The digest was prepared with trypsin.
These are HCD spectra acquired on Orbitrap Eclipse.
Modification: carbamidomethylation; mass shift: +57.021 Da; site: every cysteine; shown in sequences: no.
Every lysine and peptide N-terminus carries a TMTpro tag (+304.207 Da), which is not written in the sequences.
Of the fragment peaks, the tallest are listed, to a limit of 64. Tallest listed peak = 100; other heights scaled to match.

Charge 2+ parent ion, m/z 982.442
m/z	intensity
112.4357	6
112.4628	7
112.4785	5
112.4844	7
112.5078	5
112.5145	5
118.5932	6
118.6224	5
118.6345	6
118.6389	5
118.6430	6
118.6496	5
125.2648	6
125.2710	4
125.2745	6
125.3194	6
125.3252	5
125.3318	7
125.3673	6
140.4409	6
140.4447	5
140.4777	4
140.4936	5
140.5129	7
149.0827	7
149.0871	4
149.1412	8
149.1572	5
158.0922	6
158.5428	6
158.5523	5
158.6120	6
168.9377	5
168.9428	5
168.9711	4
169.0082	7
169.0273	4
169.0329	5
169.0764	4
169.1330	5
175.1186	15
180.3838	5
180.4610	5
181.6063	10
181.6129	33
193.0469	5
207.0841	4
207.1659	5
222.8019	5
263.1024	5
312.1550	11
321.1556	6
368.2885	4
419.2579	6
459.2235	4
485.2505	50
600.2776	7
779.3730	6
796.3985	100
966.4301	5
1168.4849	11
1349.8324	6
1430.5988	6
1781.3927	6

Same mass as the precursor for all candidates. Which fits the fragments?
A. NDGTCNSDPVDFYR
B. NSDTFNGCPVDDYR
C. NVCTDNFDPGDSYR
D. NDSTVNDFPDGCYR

NDGTCNSDPVDFYR, choice A. A count of matched b and y ions gives 8 for A, 2 for B, 2 for C and 3 for D.

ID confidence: firm, 99%
Fragment matches: {"y(6)+": 796.3985, "y(3)+": 485.2505, "y(1)+": 175.1186, "int DPV": 312.1550, "b(8)+": 1168.4849, "y(4)+": 600.2776, "y(6)-NH3+": 779.3730, "y(2)-NH3+": 321.1556, "y(12)+": 1430.5988, "b(1)+": 419.2579, "y(1)-NH3+": 158.0922, "int DF": 263.1024, "b(6)+": 966.4301, "int PVDF": 459.2235}